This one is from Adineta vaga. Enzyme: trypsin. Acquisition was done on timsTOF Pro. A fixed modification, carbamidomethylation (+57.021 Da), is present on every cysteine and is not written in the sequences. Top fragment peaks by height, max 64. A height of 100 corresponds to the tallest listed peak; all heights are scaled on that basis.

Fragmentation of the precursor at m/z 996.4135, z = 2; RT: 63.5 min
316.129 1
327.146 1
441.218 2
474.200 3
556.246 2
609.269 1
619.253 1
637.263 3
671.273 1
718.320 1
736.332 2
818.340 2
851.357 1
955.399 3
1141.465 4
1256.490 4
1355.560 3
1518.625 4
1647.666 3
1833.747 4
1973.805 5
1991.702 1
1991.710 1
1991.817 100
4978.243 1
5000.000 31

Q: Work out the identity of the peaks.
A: [(441.218, "y3 +YMK"), (556.246, "y4 +D"), (671.273, "y5 +D"), (818.340, "y6 +F"), (955.399, "y7 +H"), (1141.465, "y9 +GE"), (1256.490, "y10 +D"), (1355.560, "y11 +V"), (1518.625, "y12 +Y"), (1647.666, "y13 +E"), (1833.747, "y14 +W"), (474.200, "b4"), (637.263, "b5 +Y"), (736.332, "b6 +V"), (851.357, "b7 +D"), (327.146, "b3-H2O"), (619.253, "b5-H2O"), (718.320, "b6-H2O"), (609.269, "a5"), (1991.817, "prec")]

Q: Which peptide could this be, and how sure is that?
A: GTWEYVDGEHFDDYMK (0.99)

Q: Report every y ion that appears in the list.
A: y3, y4, y5, y6, y7, y9, y10, y11, y12, y13 and y14.

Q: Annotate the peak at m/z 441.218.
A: m/z 441.218 represents y3, namely the last 3 residues (YMK), charge 1+.